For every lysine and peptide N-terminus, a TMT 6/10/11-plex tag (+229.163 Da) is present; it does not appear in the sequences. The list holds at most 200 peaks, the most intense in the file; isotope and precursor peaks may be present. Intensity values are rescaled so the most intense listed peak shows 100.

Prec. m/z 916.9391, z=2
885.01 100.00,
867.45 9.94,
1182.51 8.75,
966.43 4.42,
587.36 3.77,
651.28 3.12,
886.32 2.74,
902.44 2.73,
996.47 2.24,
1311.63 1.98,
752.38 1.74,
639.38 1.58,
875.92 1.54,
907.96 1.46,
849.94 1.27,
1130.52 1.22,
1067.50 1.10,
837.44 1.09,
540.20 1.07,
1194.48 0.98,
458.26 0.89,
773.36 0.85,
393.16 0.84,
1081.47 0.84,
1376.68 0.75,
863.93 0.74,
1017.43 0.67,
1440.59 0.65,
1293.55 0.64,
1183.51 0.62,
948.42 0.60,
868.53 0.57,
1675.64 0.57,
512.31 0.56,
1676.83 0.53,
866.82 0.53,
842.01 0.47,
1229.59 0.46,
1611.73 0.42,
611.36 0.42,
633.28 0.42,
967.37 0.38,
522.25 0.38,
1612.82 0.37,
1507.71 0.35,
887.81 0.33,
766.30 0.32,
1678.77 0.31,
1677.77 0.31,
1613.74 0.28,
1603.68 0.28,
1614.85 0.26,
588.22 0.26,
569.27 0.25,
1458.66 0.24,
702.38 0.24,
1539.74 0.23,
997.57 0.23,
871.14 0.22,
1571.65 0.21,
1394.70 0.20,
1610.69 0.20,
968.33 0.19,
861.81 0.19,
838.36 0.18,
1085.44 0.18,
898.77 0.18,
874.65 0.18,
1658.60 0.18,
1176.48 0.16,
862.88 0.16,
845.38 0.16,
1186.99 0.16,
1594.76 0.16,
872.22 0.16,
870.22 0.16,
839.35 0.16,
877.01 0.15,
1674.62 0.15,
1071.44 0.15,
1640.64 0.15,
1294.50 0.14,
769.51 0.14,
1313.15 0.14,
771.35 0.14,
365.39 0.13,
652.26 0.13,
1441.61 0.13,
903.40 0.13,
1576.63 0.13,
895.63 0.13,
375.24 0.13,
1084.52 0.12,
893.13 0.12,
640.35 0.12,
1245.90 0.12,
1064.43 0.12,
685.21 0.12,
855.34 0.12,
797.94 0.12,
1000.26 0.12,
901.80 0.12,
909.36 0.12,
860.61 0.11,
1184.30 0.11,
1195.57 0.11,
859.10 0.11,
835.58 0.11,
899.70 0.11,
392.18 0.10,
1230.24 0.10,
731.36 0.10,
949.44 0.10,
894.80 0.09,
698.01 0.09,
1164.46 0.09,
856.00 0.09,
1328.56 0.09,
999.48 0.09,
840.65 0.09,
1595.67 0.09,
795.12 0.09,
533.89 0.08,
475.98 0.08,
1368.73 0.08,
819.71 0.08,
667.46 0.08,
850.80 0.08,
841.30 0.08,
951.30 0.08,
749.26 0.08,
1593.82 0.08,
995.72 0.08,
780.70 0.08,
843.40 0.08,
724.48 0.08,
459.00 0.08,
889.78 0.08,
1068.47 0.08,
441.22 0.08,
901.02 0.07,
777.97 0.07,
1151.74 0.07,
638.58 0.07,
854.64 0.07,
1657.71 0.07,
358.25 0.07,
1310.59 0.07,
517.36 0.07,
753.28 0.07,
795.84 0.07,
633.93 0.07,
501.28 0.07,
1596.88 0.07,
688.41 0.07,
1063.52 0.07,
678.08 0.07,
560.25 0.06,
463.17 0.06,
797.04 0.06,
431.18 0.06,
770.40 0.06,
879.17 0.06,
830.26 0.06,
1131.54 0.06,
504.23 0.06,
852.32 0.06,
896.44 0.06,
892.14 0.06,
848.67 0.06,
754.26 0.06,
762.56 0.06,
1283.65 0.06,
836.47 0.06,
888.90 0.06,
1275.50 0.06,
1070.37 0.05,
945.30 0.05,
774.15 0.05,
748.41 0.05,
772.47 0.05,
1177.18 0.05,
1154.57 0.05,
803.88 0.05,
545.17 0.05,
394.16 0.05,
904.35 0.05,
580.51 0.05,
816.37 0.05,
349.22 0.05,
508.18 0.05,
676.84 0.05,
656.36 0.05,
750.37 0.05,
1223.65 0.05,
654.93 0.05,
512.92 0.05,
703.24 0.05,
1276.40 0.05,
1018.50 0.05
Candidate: M[Dioxidation]FVLDEADEM[Oxidation]LSR, probability 0.85
Modified residues: dioxidation on M1 and oxidation on M10
Molecular formula: C74[13C]4H126N17[15N]O28S2
Calculated monoisotopic mass: 1831.8535 Da
Error: +5.5 ppm
Intensity explained: 16%
Bond coverage: 3 of 12
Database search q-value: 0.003
Precursor neutral mass: 1831.864 Da
Peak annotations: 651.28 (y5) | 652.26 (y5 M+1) | 867.45 (b5) | 868.53 (b5 M+1) | 966.43 (y8) | 967.37 (y8 M+1) | 996.47 (b6) | 997.57 (b6 M+1) | 1182.51 (b8) | 1183.51 (b8 M+1)

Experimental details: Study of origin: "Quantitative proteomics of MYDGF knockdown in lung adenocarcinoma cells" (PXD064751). The origin of the sample is Homo sapiens. Protein in TEABC, TCEP reduction, MMTS alkylation, trypsin digestion, TMT 6-plex labelling and pooling; SCX fractionation then nano reversed-phase C18 LC-MS/MS on an Orbitrap Fusion Lumos. Proteins were proteolysed with trypsin. The measurements used Orbitrap Fusion Lumos as the mass spectrometer and CID for fragmentation. The fragment scans are low resolution (about ±0.5 m/z).